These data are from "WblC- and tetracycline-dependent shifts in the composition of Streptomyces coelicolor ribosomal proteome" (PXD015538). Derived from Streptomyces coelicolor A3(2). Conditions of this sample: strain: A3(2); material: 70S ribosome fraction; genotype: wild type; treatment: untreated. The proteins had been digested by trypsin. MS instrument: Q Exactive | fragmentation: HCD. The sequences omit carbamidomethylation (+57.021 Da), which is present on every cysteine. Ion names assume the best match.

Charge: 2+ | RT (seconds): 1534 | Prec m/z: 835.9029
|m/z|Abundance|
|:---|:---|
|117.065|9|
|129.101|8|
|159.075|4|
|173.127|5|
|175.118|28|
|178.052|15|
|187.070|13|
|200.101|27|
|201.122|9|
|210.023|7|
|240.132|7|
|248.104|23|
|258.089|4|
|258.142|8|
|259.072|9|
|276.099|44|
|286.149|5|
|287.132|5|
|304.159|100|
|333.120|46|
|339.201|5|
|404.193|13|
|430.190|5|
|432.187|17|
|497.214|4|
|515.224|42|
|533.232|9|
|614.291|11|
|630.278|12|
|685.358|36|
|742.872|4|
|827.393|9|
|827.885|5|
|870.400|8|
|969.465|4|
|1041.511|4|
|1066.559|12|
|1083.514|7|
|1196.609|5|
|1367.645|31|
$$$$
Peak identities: 159.08 a2; 173.13 internal-VT-CO; 175.12 y1; 187.07 b2; 201.12 internal-VT; 286.15 y2-H2O; 287.13 y2-NH3; 304.16 y2; 533.23 y4; 630.28 y5; 685.36 y12(2+); 742.87 y13(2+); 827.39 parent-NH3(2+); 870.40 y7-NH3; 969.47 y8-NH3; 1083.51 y9-NH3; 1367.65 b13
Top hit: GEDGVLNVTRPNDER
Probability correct: 0.90
Mods: none | Formula: C67H111N23O27 | Calculated monoisotopic mass: 1669.8020 Da | Share of listed intensity explained: 47% | Cleavages seen: 6 of 14 | Organism: Streptomyces coelicolor | Neutral mass: 1669.791 Da